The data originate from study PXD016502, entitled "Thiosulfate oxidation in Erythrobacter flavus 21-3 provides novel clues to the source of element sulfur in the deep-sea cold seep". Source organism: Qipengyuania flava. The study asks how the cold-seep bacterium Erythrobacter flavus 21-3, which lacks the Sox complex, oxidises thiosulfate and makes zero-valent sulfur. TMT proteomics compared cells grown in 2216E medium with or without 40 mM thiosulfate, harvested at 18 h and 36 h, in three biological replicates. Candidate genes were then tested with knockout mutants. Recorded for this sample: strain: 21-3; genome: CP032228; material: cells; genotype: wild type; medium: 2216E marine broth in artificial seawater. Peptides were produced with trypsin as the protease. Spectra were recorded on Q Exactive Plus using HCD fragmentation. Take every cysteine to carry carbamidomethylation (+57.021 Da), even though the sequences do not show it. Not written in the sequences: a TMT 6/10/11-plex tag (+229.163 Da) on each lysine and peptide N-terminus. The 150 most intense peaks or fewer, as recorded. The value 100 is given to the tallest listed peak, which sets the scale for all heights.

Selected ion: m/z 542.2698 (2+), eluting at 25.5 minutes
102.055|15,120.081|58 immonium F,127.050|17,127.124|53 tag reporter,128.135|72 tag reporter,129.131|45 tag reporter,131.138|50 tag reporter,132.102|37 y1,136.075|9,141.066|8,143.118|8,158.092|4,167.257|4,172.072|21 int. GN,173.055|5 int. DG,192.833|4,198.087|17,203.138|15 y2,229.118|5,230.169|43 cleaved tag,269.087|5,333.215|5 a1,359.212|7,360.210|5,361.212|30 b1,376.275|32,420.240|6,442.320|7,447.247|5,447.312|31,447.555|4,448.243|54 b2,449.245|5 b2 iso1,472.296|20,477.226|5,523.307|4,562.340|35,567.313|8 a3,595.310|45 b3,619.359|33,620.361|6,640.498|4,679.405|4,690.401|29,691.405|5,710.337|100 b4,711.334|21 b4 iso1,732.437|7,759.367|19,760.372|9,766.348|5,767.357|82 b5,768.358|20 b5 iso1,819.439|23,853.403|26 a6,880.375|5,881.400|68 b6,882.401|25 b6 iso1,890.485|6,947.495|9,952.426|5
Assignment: MSFDGNAL
Match confidence: 0.99
Modified residues: only the fixed ones
Calculated mass: 1082.5269 Da
Precursor error: -1.7 ppm
Intensity explained: 68%
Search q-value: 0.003
From protein: Succinate--CoA ligase [ADP-forming] subunit beta (sucC, A0A5P6NEW7)
Residues whose order the peaks leave open: none